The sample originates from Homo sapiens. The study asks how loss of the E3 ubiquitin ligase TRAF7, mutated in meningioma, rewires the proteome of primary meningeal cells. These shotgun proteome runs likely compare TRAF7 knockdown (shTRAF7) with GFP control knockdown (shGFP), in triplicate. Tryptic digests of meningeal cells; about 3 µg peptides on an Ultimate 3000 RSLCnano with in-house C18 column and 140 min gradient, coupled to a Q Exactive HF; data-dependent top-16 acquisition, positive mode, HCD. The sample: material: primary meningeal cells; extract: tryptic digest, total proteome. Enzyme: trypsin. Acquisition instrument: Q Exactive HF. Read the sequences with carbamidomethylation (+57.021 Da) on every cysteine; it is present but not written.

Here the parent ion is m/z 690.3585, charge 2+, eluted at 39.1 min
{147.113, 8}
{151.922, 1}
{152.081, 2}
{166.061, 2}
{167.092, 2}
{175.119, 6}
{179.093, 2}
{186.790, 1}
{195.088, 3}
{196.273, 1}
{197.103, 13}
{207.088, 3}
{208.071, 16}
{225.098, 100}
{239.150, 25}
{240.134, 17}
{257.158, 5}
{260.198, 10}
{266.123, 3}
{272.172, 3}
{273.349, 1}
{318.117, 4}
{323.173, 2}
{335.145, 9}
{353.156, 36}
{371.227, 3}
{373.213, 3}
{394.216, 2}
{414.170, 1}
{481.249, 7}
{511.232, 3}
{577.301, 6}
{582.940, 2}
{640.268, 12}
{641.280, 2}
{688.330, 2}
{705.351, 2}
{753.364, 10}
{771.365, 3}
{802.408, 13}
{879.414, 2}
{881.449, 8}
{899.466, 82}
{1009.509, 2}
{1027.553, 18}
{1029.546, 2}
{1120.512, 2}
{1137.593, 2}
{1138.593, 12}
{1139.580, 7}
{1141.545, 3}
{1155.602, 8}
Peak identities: {"147.113": "y1 +K", "260.198": "y2 +I", "577.301": "y5 +GME", "705.351": "y6 +Q", "802.408": "y7 +P", "899.466": "y8 +P", "1027.553": "y9 +K", "1155.602": "y10 +Q", "225.098": "b2 +SH", "353.156": "b3 +Q", "481.249": "b4 +K", "1120.512": "b10", "371.227": "y3-18", "688.330": "y6-17", "881.449": "y8-18", "1137.593": "y10-18", "1138.593": "y10-17", "207.088": "b2-18", "335.145": "b3-18", "197.103": "a2", "257.158": "internal QK", "266.123": "internal HQ", "323.173": "internal PPQ", "394.216": "internal HQK", "511.232": "internal PPQGM", "640.268": "internal PPQGME"}
Plausible peptides:
1. SHQKPPQGMEIK: 99%
Modified residues: none; Error: -0.2 ppm; Intensity explained: 75%; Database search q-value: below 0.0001; Neutral mass: 1378.702 Da; Residues the ladder does not order: S1-H2, G8-E10